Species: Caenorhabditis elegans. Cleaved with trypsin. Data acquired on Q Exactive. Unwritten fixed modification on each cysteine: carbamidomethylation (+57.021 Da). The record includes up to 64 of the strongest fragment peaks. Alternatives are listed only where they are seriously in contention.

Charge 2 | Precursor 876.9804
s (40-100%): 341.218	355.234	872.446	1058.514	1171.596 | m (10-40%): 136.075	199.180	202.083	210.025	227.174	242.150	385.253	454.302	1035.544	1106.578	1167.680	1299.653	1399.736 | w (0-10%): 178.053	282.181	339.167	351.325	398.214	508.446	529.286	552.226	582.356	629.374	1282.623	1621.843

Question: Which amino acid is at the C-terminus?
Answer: Arginine [R].

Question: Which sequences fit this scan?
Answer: ILQVQLGEPMCVPIR, probability 0.99

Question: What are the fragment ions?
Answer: a2 199.180 | b2 227.174 | internal LQ 242.150 | internal LQV 341.218 | b3 355.234 | y3 385.253 | b4 454.302 | b5 582.356 | y7 872.446 | y9 1058.514 | y10 1171.596 | y11-NH3 1282.623 | y11 1299.653 | y14-H2O 1621.843